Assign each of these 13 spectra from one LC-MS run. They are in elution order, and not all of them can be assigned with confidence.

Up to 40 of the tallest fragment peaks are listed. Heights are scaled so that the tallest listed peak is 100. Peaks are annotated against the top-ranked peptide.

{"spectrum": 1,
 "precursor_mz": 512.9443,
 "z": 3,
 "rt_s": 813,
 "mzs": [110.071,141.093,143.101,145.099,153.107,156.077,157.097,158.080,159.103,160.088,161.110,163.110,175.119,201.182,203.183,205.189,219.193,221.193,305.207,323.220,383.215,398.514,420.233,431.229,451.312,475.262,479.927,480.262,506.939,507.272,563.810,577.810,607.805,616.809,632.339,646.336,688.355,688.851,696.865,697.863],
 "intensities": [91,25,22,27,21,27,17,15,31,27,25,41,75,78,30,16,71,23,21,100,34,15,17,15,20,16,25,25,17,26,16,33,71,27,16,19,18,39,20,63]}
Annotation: nothing assigned
Ranked matches: unknown

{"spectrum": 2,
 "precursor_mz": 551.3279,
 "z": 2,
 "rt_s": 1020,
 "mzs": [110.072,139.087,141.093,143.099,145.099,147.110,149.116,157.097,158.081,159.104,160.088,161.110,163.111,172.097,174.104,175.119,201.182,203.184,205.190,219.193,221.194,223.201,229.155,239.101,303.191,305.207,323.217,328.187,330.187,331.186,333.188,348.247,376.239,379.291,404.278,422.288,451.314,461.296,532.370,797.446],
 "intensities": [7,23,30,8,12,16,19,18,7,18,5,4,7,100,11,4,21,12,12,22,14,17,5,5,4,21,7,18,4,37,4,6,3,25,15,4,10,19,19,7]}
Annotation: nothing assigned
Ranked matches: unassigned

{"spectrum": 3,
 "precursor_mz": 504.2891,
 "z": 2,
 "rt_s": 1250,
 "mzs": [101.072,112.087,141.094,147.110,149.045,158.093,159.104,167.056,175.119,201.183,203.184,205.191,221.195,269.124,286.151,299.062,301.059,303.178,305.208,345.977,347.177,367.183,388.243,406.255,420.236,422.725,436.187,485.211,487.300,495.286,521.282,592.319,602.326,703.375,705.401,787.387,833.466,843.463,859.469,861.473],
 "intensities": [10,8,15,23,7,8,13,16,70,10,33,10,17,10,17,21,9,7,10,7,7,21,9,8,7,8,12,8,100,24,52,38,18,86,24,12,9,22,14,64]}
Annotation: nothing assigned
Ranked matches: not identified

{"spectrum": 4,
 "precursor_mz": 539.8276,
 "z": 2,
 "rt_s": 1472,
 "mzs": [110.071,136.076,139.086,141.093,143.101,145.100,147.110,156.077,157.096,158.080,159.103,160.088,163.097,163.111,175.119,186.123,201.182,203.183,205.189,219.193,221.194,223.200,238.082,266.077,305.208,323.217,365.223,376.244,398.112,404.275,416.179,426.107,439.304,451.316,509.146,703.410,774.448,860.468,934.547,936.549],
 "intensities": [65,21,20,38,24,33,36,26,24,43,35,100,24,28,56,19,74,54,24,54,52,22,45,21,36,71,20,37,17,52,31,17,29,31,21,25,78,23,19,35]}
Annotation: y1 +R = 175.119; y7 = 703.410; b1 +[iTRAQ8plex]-A = 376.244
Ranked matches:
1. [iTRAQ8plex]-AAVSISAR (prob. 30%)
2. something else (prob. 70%)

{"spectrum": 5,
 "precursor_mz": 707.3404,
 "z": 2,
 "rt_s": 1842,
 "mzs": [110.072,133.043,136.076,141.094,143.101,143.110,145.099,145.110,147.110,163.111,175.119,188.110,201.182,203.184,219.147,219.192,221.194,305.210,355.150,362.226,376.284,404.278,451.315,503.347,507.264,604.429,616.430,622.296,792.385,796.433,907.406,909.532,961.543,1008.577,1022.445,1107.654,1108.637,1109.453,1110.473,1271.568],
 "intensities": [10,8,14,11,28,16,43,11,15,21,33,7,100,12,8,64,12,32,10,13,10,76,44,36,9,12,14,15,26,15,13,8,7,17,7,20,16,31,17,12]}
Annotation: y1 +R = 175.119; y6 = 792.385; y7 +D = 907.406; y8 +D = 1022.445; b2 +[iTRAQ8plex]-SD = 507.264; b3 +D = 622.296; immonium C(cam) = 133.043; whole tag = 305.210
Ranked matches:
1. [iTRAQ8plex]-SDDWTVC[Carbamidomethyl]AR (prob. 70%)
2. something else (prob. 30%)

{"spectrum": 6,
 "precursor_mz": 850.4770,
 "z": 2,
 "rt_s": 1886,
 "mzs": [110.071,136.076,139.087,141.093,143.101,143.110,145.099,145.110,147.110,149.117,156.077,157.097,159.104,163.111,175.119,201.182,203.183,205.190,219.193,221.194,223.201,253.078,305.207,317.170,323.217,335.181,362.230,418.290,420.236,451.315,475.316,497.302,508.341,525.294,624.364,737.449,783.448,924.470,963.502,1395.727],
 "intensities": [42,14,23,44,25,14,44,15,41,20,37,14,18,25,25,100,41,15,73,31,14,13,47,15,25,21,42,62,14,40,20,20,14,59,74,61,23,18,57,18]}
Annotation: y1 +K[iTRAQ8plex] = 451.315; y6 = 963.502; b1 +[iTRAQ8plex]-G = 362.230; b2 +Y = 525.294; b3 +V = 624.364; b4 +I = 737.449; a2 = 497.302; immonium Y = 136.076
Ranked matches:
1. [iTRAQ8plex]-GYVIPGDENK[iTRAQ8plex] (prob. 70%)
2. something else (prob. 30%)

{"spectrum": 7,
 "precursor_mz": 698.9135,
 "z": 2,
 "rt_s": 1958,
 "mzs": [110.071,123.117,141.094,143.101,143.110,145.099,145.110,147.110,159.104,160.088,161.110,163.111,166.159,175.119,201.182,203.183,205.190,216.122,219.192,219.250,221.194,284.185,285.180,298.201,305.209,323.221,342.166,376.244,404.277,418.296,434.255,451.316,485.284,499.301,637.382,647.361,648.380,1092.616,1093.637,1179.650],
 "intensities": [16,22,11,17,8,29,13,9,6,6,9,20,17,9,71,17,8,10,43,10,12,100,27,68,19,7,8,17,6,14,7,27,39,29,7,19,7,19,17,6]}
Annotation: y1 +K[iTRAQ8plex] = 451.316; y3 +GE = 637.382; b1 +[iTRAQ8plex]-L = 418.296; b3 +ND = 647.361
Ranked matches:
1. [iTRAQ8plex]-LNDIGEK[iTRAQ8plex] (prob. 35%)
2. something else (prob. 65%)

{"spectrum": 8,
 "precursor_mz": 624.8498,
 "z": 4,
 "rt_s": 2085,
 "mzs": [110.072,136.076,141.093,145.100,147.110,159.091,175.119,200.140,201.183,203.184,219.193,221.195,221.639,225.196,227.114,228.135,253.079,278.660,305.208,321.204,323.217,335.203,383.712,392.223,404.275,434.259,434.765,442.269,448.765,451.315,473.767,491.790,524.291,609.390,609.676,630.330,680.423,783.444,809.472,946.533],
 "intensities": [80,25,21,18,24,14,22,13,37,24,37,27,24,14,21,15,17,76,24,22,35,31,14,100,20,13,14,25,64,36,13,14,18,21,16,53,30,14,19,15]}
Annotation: y1 +K[iTRAQ8plex] = 451.315; y3 +SA = 609.390; y4 +A = 680.423; y5 +E = 809.472; y6 +H = 946.533; y6^2 = 473.767; y7^2 +T = 524.291; y9^2 +PD = 630.330; b1 +[iTRAQ8plex]-H = 442.269; b1^2 = 221.639; b2^2 +N = 278.660; b3^2 +L = 335.203; b4 +N = 783.444; b4^2 = 392.223; b5^2 +L = 448.765; b4-NH3^2 = 383.712; NL-CO internal = 200.140; NL internal = 228.135; immonium H = 110.072
Ranked matches:
1. [iTRAQ8plex]-HNLNLIIDPDTHEASAK[iTRAQ8plex] (prob. 99%)
Calculated monoisotopic mass: 2495.3594 Da | Share of listed intensity explained: 59% | Backbone bonds with an ion: 12 of 16 | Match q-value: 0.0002

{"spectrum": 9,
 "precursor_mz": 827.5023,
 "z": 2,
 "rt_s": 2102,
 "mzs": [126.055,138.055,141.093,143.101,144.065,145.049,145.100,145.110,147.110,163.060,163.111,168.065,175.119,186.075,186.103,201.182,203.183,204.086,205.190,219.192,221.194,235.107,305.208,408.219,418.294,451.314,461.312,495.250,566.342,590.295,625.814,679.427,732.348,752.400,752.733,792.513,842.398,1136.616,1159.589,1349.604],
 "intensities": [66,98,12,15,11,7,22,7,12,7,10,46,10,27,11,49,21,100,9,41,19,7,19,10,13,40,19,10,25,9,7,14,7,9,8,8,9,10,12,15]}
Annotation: y1 +K[iTRAQ8plex] = 451.314; b1 +[iTRAQ8plex]-I = 418.294
Ranked matches:
1. [iTRAQ8plex]-ITVVGDGTVGK[iTRAQ8plex] (prob. 25%)
2. [iTRAQ8plex]-LQRRRPSPSPR (prob. 25%)
3. something else (prob. 50%)
Another sequence also explains some of the peaks.

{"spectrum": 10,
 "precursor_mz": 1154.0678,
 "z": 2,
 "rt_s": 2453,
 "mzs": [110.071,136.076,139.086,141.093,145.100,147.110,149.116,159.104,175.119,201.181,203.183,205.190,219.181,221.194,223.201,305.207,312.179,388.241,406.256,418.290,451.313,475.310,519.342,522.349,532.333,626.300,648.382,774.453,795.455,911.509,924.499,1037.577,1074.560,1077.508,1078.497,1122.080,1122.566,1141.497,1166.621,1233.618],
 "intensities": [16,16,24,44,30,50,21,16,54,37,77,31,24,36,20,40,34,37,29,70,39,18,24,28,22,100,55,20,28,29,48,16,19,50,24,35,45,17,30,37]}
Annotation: y1 +R = 175.119; y2 +H = 312.179; y5 +GQE = 626.300; y10 = 1141.497; b1 +[iTRAQ8plex]-T = 406.256; b2 +L = 519.342; b3 +E = 648.382; b4 +F = 795.455; b5 +E = 924.499; b6 +I = 1037.577; b7 +E = 1166.621; y10-CH4SO = 1077.508; immonium H = 110.071
Ranked matches:
1. [iTRAQ8plex]-TLEFEIEPGM[Oxidation]VDGQEHR (prob. 98%)
Calculated monoisotopic mass: 2306.1156 Da | Share of listed intensity explained: 36% | Backbone bonds with an ion: 10 of 16 | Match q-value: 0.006

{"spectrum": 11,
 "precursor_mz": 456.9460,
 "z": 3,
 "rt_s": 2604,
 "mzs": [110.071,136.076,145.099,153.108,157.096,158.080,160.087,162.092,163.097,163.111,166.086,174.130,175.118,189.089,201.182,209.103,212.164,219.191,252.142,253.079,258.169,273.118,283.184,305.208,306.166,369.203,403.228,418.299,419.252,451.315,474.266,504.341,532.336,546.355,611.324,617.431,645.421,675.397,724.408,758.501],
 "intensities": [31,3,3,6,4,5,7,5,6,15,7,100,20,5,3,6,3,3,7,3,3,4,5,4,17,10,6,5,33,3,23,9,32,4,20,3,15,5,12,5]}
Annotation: y1 +K[iTRAQ8plex] = 451.315; y4 +EGS = 724.408; y5^2 +L = 419.252; b1 +[iTRAQ8plex]-L = 418.299; b2 +N = 532.336; b3 +L = 645.421; a2 = 504.341; a3 = 617.431
Ranked matches:
1. [iTRAQ8plex]-LNLEGSK[iTRAQ8plex] (prob. 40%)
2. something else (prob. 60%)

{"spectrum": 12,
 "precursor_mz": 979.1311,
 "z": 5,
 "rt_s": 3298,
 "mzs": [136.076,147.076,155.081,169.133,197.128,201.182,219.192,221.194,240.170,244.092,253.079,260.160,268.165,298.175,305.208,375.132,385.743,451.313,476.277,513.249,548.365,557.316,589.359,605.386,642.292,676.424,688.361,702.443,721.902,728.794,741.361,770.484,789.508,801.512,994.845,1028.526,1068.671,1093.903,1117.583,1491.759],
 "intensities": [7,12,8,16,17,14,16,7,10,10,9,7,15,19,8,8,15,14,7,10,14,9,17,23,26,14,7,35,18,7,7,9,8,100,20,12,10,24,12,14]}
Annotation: y1 +K[iTRAQ8plex] = 451.313; y3 +YR = 770.484; y3^2 = 385.743; y6^2 +VED = 557.316; y8^2 +FD = 688.361; y19^2 = 1491.759; y19^3 = 994.845; y20^3 +T = 1028.526; y22^3 +PV = 1093.903; y23^3 +A = 1117.583; b2 +[iTRAQ8plex]-GN = 476.277; b3 +I = 589.359; b4 +L = 702.443; b5 +V = 801.512; b8 +PGI = 1068.671; PG internal = 155.081; VP-CO internal = 169.133; VP internal = 197.128; NE internal = 244.092; PGI internal = 268.165; PVT internal = 298.175; MNE internal = 375.132; PGIMN internal = 513.249; PGIMNE internal = 642.292; immonium Y = 136.076
Ranked matches:
1. [iTRAQ8plex]-GNILVPGIMNEVAPVTPEEEALYK[iTRAQ8plex]DIDFDVEDYRK[iTRAQ8plex] (prob. 90%)
Calculated monoisotopic mass: 4890.5769 Da | Share of listed intensity explained: 72% | Backbone bonds with an ion: 13 of 34 | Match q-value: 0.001

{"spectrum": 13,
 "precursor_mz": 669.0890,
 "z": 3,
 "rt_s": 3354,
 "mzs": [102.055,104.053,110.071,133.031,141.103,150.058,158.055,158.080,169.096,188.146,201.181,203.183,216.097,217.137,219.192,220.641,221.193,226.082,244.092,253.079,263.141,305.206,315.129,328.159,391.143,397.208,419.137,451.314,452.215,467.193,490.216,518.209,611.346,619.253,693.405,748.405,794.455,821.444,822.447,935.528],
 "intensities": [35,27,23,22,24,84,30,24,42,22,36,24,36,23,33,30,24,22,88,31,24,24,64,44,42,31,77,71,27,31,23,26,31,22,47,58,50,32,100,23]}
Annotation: y1 +K[iTRAQ8plex] = 451.314; immonium E = 102.055
Ranked matches:
1. [iTRAQ8plex]-INLEDVVLLQLK[iTRAQ8plex] (prob. 30%)
2. [iTRAQ8plex]-LGLRVRSFLAHK[iTRAQ8plex] (prob. 15%)
3. something else (prob. 55%)
Another sequence also explains some of the peaks.

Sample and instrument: The biological material was derived from Penaeus vannamei. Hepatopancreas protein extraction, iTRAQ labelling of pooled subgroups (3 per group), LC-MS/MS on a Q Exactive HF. Recorded for this sample: material: hepatopancreas; treatment: white spot syndrome virus infection; time: 12 h post infection. Proteins were cut into peptides with trypsin. These spectra were measured on Q Exactive HF.